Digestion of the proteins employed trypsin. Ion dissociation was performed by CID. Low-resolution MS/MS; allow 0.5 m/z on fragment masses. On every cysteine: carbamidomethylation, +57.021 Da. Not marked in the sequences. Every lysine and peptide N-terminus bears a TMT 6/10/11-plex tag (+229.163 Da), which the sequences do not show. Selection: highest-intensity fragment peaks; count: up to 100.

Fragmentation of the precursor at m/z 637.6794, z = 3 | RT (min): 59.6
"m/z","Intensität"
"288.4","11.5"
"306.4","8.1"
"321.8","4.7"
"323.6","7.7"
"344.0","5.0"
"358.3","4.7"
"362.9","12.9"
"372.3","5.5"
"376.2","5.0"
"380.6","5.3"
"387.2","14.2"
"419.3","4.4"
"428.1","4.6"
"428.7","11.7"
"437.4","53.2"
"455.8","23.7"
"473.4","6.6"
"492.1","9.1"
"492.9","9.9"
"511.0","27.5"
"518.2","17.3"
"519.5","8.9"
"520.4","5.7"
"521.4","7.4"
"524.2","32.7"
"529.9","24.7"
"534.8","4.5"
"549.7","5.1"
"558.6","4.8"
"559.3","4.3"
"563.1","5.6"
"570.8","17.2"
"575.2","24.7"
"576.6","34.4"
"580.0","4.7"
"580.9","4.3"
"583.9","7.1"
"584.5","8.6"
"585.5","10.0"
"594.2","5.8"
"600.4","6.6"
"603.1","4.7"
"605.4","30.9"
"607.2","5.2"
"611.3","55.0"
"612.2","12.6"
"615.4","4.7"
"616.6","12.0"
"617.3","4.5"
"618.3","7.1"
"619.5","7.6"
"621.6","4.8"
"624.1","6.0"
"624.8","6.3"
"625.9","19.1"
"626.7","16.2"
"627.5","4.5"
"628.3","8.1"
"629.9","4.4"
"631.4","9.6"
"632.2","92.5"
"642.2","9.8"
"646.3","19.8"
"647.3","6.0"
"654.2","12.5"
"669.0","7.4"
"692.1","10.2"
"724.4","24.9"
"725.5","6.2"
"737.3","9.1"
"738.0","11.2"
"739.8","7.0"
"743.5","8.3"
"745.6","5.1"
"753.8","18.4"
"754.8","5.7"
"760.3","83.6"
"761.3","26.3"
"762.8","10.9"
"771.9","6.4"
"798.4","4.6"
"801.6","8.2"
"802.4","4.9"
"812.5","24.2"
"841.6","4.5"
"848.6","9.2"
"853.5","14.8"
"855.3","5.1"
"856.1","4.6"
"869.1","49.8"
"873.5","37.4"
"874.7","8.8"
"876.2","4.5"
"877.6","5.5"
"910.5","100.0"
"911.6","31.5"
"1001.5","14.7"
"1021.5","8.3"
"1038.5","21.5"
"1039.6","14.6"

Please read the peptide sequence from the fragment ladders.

Neutral mass 1910.016 Da (precursor m/z 637.6794, 3+).

Start at 19.018 (water plus a proton) and follow the y series from the C-terminus:
y ion 387.2: +368.2 = a stretch of undetermined residues
y ion 524.2: +137.0 = H
y ion 611.3: +87.1 = S
y ion 724.4: +113.1 = L/I
y ion 853.5: +129.1 = E
y ion 910.5: +57.0 = G
y ion 1038.5: +128.0 = Q
From the last y ion to the intact peptide (MH+): 872.5 = a stretch of undetermined residues

b series, reading in from the N-terminus, initial value a proton (1.007):
b1 344.0: +343.0 = N with the terminal +229.16
b3 518.2: +174.2 = a mass that would fit S + S
b4 575.2: +57.0 = G
b5 646.3: +71.1 = A
b6 760.3: +114.0 = N
b7 873.5: +113.2 = L/I
b8 1001.5: +128.0 = Q

What the steps support is N<gap 174.2>GANLQGELSH<gap 368.2>; they leave the rest open. Each L may be isoleucine.

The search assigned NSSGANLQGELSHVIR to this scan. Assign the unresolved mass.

174.2 Da is SS, whose residues add up to 174.064.
368.2 Da is VIR, whose residues add up to 368.254.
Calculated mass 1910.017 Da; observed 1910.016 Da.

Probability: 99%
Peaks accounted for: 387.2 -> y(3), 524.2 -> y(4), 611.3 -> y(5), 724.4 -> y(6), 362.9 -> y(6) 2+, 853.5 -> y(7), 910.5 -> y(8), 455.8 -> y(8) 2+, 1038.5 -> y(9), 576.6 -> y(10) 2+, 669.0 -> y(12) 2+, 344.0 -> b(1), 518.2 -> b(3), 575.2 -> b(4), 646.3 -> b(5), 760.3 -> b(6), 873.5 -> b(7), 437.4 -> b(7) 2+, 1001.5 -> b(8), 529.9 -> b(9) 2+, 762.8 -> b(13) 2+, 812.5 -> b(14) 2+, 869.1 -> b(15) 2+, 628.3 -> b(5)-H2O, 288.4 -> y(2) or b(4) 2+, 612.2 -> y(5) iso1, 647.3 -> b(5) iso1, 725.5 -> y(6) iso1, 761.3 -> b(6) iso1, 911.6 -> y(8) iso1, 1039.6 -> y(9) iso1